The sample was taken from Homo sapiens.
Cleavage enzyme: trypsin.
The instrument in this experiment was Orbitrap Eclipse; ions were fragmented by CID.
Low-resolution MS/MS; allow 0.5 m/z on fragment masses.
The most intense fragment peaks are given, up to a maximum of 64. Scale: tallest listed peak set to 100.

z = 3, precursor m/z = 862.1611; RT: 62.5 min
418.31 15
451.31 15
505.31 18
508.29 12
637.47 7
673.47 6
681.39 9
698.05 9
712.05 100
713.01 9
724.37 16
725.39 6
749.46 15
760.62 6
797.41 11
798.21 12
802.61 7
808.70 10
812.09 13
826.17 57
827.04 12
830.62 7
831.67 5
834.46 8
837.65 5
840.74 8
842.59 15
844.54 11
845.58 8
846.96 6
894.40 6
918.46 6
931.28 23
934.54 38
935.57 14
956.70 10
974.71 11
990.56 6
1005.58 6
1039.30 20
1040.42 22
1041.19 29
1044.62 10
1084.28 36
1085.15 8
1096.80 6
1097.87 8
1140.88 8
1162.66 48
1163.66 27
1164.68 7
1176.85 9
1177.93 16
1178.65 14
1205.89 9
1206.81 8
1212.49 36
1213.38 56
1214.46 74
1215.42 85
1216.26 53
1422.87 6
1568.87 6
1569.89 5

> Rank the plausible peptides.
[TMTpro]-LSPAGEMK[TMTpro]PMPLSEGK[TMTpro] (0.99)

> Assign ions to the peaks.
b1+ 418.31
y1+ 451.31
b2+ 505.31
y2+ 508.29
y3+ 637.47
b4+ 673.47
b8++ 712.05
y4+ 724.37
y4+ 13C 725.39
b9++ 760.62
y9++ 798.21
b10++ 826.17
y5+ 837.65
b12++ 931.28
y6+ 934.54
y6+ 13C 935.57
y12++ 956.70
b13++ 974.71
b7+ 990.56
b14++ 1039.30
y14++ 1040.42
y15++ 1084.28
y8+ 1162.66
y8+ 13C 1163.66
b8+ 1422.87